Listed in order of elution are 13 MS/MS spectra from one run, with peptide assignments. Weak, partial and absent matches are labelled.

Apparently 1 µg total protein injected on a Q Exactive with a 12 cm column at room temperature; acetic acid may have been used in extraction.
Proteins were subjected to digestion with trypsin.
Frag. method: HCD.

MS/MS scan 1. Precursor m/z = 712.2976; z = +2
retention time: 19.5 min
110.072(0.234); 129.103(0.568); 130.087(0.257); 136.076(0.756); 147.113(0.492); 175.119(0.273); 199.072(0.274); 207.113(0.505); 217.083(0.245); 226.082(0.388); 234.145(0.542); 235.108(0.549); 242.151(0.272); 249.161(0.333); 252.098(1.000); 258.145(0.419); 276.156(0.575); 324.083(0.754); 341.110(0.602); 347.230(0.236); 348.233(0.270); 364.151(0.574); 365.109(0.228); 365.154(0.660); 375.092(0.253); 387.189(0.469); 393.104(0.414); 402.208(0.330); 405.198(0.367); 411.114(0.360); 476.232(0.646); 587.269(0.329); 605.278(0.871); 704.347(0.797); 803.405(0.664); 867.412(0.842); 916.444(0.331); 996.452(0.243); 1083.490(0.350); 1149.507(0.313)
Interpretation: N(-17.03)QDSEYVEAEEK
Confidence in the match: 55%
Could also be: NQ(-17.03)DSEYVEAEEK, probability 20%; something unlisted, probability 25%
The peaks do not settle the modification site.
Observed mass: 1422.581 Da
Annotation, taking the likeliest candidate: 605.278 [y5+], 867.412 [y7+], 704.347 [y6+], 136.076 [Y immonium], 324.083 [b3-NH3+], 476.232 [y4+], 341.110 [b3+], 276.156 [y2+], 129.103 [y1-H2O+], 147.113 [y1+], 387.189 [y3-H2O+], 258.145 [y2-H2O+], 226.082 [b2+], 405.198 [y3+], 411.114 [b4-NH3+], 1083.490 [y9+], 587.269 [y5-H2O+], 199.072 [int. SE-H2O], 130.087 [y1-NH3+], 217.083 [int. SE], 996.452 [y8+]

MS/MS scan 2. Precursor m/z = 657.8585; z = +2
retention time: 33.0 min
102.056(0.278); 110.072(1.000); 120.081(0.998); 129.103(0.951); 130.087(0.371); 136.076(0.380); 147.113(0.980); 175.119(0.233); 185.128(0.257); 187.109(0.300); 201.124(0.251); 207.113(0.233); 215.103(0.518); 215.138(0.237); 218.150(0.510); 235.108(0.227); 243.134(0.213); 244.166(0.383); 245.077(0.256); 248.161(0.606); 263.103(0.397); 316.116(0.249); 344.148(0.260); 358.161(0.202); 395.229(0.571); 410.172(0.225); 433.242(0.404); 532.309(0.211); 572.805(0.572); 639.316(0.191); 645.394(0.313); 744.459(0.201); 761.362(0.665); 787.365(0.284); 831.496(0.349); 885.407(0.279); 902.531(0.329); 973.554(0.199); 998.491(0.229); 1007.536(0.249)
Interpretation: VAHEGDYLLVAK
Confidence in the match: 99%
Molecular formula: C60H95N15O18
Error: +3.4 ppm
Intensity explained: 39%
Observed mass: 1313.702 Da
Annotation: 110.072 [H immonium], 147.113 [y1+], 129.103 [y1-H2O+], 572.805 [y10++], 218.150 [y2+], 136.076 [Y immonium], 130.087 [y1-NH3+], 885.407 [b8+], 102.056 [E immonium], 201.124 [y2-NH3+], 1007.536 [y9+], 998.491 [b9+]

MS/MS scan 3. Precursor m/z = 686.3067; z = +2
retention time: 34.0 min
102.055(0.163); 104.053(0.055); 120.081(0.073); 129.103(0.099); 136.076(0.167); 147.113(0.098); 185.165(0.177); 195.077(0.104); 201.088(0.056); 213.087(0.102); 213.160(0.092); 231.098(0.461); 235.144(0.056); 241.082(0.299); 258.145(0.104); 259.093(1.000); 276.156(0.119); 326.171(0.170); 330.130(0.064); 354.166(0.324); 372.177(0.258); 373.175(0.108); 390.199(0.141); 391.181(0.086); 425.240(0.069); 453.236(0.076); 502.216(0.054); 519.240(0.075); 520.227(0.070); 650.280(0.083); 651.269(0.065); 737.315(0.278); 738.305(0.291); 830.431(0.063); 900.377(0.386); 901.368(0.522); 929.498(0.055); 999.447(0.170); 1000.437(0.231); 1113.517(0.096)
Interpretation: EEIVYSMEN(+0.98)EK
Confidence in the match: 80%
Could also be: something unlisted, probability 20%
Observed mass: 1370.599 Da
Annotation: 259.093 [b2+], 901.368 [y7+], 231.098 [a2+], 354.166 [b3-H2O+], 241.082 [b2-H2O+], 738.305 [y6+], 372.177 [b3+], 1000.437 [y8+], 185.165 [int. IV-CO], 136.076 [Y immonium], 102.055 [a1+], 276.156 [y2+], 373.175 [y3-H2O+], 258.145 [y2-H2O+], 129.103 [y1-H2O+], 147.113 [y1+], 1113.517 [y9+], 213.160 [int. IV], 391.181 [y3+], 453.236 [b4-H2O+], 520.227 [y4+], 651.269 [y5+], 104.053 [M immonium], 502.216 [y4-H2O+]

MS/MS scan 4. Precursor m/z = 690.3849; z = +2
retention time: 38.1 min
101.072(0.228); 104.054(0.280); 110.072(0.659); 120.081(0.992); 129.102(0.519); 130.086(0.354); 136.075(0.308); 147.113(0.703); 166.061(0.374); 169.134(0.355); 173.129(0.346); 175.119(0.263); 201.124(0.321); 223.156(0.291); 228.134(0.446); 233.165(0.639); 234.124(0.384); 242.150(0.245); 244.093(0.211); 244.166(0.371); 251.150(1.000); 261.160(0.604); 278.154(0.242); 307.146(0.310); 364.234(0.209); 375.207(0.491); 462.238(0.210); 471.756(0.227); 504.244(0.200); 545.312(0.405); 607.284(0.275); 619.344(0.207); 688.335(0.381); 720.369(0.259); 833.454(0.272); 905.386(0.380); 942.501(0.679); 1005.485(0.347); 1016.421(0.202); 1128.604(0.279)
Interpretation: LHLEQVNPGLMK with an M+1 precursor
Confidence in the match: 85%
Could also be: something unlisted, probability 15%
Molecular formula: C61H103N17O17S
Intensity explained: 33%
Observed mass: 1378.755 Da (M+1 peak)
Annotation: 251.150 [b2+], 147.113 [y1+], 110.072 [H immonium], 129.102 [y1-H2O+], 545.312 [y5+], 130.086 [y1-NH3+], 223.156 [a2+], 104.054 [M immonium], 1128.604 [y10+], 278.154 [y2+], 101.072 [Q immonium], 364.234 [b3+]

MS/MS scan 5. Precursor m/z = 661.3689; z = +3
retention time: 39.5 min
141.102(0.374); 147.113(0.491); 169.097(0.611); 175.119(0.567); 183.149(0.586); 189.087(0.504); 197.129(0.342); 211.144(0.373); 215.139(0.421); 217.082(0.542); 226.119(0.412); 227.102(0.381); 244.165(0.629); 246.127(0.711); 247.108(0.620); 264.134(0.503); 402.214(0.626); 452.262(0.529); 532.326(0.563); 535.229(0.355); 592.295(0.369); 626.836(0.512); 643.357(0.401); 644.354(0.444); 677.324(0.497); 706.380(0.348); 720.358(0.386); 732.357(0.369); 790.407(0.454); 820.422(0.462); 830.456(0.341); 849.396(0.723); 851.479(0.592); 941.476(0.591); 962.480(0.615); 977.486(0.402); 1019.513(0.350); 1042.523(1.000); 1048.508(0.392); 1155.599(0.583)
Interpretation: RPGEIIANPQLITQGESR with an M+3 precursor
Confidence in the match: 60%
Could also be: PRPALSVTSFC(+57.02)HRLGKR, probability 10%; something unlisted, probability 30%
More than one sequence is compatible with the scan.
Observed mass: 1981.085 Da (M+3 peak)
Annotation, taking the likeliest candidate: 851.479 [b8+], 175.119 [y1+], 677.324 [y6+], 790.407 [y7+], 643.357 [b12-NH3++]

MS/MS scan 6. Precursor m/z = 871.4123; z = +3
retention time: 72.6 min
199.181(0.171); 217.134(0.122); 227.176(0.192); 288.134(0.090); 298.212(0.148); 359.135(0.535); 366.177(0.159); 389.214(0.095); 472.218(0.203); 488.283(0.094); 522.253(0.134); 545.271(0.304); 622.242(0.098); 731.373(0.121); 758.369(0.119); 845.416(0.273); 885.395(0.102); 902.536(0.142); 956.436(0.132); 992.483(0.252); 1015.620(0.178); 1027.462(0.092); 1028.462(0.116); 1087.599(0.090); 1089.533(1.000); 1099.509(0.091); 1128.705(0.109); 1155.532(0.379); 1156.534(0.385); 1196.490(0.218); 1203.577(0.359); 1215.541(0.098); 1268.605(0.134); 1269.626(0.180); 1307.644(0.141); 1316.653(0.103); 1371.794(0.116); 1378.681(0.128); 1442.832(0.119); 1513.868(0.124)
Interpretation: WTASETGNSFDVLNPFNNEVVDR with an M+1 precursor
Confidence in the match: 90%
Molecular formula: C114H167N31O40
Intensity explained: 38%
Observed mass: 2611.215 Da (M+1 peak)
Annotation: 1089.533 [y9+], 1203.577 [y10+], 545.271 [y9++], 845.416 [y7+], 992.483 [y8+], 1196.490 [b11+], 731.373 [y6+], 1316.653 [y11+], 389.214 [y3+], 488.283 [y4+], 288.134 [b2+]

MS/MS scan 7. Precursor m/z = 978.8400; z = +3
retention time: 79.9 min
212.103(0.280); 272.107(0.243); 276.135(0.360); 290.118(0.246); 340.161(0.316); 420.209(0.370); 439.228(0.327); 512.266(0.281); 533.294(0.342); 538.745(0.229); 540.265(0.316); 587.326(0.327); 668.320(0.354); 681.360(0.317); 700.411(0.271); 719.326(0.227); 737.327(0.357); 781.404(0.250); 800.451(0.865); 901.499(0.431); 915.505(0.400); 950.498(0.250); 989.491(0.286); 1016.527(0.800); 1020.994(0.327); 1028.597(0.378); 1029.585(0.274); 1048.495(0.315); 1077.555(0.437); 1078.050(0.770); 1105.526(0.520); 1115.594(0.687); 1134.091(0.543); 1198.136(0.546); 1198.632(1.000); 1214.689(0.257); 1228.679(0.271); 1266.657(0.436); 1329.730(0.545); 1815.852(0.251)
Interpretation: MSALHQIIYTQPEWSVLSQIGNQLR, carrying a sodium ion in place of a proton (+21.982 Da) at an undetermined site
Confidence in the match: 40%
Could also be: something unlisted, probability 60%
Observed mass: 2933.498 Da
Annotation: 1198.632 [y20++ isotope], 1078.050 [y18++ isotope], 1198.136 [y20++], 1134.091 [y19++], 1077.555 [y18++], 1266.657 [y21++], 915.505 [y8+], 1028.597 [y9+], 668.320 [b6+], 587.326 [y5+], 540.265 [b5+], 512.266 [a5+], 700.411 [y6+], 1214.689 [y11+], 781.404 [b7+], 290.118 [b3+], 272.107 [b3-H2O+]

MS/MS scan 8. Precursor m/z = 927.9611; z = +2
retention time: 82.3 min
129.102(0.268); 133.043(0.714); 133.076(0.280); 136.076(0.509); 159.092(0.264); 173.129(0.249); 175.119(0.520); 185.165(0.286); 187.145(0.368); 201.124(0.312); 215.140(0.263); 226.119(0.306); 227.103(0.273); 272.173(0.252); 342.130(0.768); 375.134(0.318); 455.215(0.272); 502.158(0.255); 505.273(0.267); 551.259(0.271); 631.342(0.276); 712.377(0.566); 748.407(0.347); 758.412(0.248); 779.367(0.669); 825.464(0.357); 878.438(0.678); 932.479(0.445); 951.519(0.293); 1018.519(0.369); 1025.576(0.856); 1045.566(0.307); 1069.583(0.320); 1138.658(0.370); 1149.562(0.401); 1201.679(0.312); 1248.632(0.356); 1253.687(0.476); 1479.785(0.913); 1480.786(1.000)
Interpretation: VDC(+57.02)PEDLVTIYNIFR with an M+1 precursor
Confidence in the match: 99%
Molecular formula: C83H128N20O26S
Intensity explained: 48%
Observed mass: 1853.908 Da (M+1 peak)
Annotation: 1480.786 [y12+ isotope], 1479.785 [y12+], 1025.576 [y8+], 342.130 [int. PED], 133.043 [C(cam) immonium], 712.377 [y5+], 175.119 [y1+], 136.076 [Y immonium], 1253.687 [y10+], 1138.658 [y9+], 825.464 [y6+], 375.134 [b3+], 455.215 [int. PEDL], 502.158 [int. DC(+57.02)PE]

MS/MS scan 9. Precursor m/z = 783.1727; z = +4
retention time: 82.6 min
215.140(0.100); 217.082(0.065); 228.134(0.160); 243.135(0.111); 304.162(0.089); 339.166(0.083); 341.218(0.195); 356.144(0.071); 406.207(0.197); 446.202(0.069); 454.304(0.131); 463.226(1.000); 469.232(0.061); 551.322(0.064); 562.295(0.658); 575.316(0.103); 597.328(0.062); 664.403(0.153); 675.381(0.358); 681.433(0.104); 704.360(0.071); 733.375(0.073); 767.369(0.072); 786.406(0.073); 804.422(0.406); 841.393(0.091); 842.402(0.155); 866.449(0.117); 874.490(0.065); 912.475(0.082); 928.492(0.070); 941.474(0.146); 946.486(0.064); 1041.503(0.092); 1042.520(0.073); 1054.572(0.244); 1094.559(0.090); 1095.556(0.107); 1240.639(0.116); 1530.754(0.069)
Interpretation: QVLINLFADGVSIKPEEIDEIEIVGGSSR with an M+2 precursor
Confidence in the match: 90%
Molecular formula: C138H227N35O47
Intensity explained: 64%
Observed mass: 3128.662 Da (M+2 peak)
Annotation: 463.226 [y5+], 562.295 [y6+], 804.422 [y8+], 675.381 [y7+], 406.207 [y4+], 341.218 [b3+], 228.134 [b2+], 664.403 [b6-NH3+], 454.304 [b4+], 243.135 [int. EI], 681.433 [b6+], 215.140 [int. EI-CO], 786.406 [y8-H2O+], 356.144 [int. PEE], 446.202 [y5-NH3+], 551.322 [b5-NH3+], 469.232 [int. PEEI]

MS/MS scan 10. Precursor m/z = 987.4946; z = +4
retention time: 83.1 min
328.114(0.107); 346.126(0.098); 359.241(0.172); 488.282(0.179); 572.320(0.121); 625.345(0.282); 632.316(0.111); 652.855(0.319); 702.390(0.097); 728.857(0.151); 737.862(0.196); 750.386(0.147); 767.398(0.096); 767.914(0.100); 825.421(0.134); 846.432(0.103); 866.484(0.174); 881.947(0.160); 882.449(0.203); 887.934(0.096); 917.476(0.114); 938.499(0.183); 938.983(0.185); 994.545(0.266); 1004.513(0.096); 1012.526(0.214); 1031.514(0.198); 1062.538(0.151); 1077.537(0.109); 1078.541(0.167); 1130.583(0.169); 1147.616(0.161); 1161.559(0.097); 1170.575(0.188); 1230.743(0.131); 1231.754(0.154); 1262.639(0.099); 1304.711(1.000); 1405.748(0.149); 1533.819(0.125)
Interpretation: QELIEHIANVDETLGEMFLNDQTPNVQQIHEAIR with an M+2 precursor
Confidence in the match: 90%
Molecular formula: C170H270N48O58S
Intensity explained: 73%
Observed mass: 3945.949 Da (M+2 peak)
Annotation: 1304.711 [y11+], 652.855 [y11++], 625.345 [y5+], 994.545 [y8+], 882.449 [y15++ isotope], 1031.514 [b9-NH3+], 737.862 [b13-H2O++], 1170.575 [y20++], 938.499 [y16++], 488.282 [y4+], 866.484 [y7+], 359.241 [y3+], 1130.583 [b10-NH3+], 1147.616 [b10+], 881.947 [y15++], 1405.748 [y12+], 750.386 [b6+], 1533.819 [y13+], 917.476 [b8-NH3+], 1077.537 [y18++], 328.114 [int. DET-H2O], 846.432 [b7-NH3+], 1262.639 [b11+], 346.126 [int. DET], 1161.559 [y20-H2O++], 887.934 [b16-NH3++]

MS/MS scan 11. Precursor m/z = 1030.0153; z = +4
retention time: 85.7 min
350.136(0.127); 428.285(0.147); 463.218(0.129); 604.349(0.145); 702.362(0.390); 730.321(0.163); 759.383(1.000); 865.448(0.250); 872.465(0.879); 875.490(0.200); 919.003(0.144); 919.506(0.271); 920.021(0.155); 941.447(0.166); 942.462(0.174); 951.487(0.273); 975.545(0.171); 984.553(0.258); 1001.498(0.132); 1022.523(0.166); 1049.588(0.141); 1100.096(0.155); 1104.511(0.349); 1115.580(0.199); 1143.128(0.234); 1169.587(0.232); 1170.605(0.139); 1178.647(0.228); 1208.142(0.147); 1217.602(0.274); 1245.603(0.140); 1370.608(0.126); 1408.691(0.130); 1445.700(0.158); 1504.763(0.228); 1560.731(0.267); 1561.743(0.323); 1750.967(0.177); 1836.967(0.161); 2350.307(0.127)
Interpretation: AVYQNHDIYLLDDPMSAVDAHVGSQLFGSVIGPEGMLR with an M+2 precursor
Confidence in the match: 60%
Could also be: something unlisted, probability 40%
Observed mass: 4116.032 Da (M+2 peak)
Annotation: 759.383 [y7+], 872.465 [y8+], 702.362 [y6+], 1104.511 [b9+], 1561.743 [b13+ isotope], 1217.602 [b10+], 1560.731 [b13+], 865.448 [y17-NH3++], 1115.580 [y11+], 941.447 [b8+], 1445.700 [b12+]

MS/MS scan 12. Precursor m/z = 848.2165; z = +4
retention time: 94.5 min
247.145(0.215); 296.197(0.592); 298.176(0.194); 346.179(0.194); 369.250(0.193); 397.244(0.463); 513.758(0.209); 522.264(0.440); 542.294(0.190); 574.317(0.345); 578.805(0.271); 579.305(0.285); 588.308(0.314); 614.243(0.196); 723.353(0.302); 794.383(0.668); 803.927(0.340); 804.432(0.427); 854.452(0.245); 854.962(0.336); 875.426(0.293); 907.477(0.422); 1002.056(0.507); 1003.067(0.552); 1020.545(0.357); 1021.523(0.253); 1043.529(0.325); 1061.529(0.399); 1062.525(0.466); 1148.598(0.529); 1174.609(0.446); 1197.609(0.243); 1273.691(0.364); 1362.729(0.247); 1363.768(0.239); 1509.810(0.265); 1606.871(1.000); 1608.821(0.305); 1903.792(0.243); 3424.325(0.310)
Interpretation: VFEGNKPTTSIVLPVVTPFTLGALIAFYEHK with an M+1 precursor
Confidence in the match: 90%
Molecular formula: C162H250N36O43
Intensity explained: 70%
Observed mass: 3388.837 Da (M+1 peak)
Annotation: 1606.871 [y14+], 794.383 [y6+], 296.197 [int. PVV], 1148.598 [y10+], 1002.056 [y18++], 1062.525 [b10+ isotope], 397.244 [int. PVVT], 1174.609 [b11+], 522.264 [b10-H2O++], 804.432 [y14++ isotope], 907.477 [y7+], 1061.529 [b10+], 1273.691 [b12+], 1020.545 [y8+], 803.927 [y14++], 1043.529 [b10-H2O+], 723.353 [y5+], 579.305 [b11-NH3++], 578.805 [b11-H2O++], 1509.810 [y13+], 1362.729 [y12+], 854.452 [y15++], 247.145 [b2+], 298.176 [int. VTP], 369.250 [int. ALIA]

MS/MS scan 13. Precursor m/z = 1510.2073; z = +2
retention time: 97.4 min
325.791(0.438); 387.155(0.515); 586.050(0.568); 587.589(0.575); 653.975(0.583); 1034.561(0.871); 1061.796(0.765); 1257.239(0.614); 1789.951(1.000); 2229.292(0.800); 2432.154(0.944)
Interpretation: EEQAEPDGEEDALNAAAMLGIQAEEFLK with an M+1 precursor
Confidence in the match: 60%
Could also be: something unlisted, probability 40%
Observed mass: 3018.400 Da (M+1 peak)
Annotation: 1789.951 [y17+], 2432.154 [y23+], 1034.561 [y9+], 387.155 [b3+]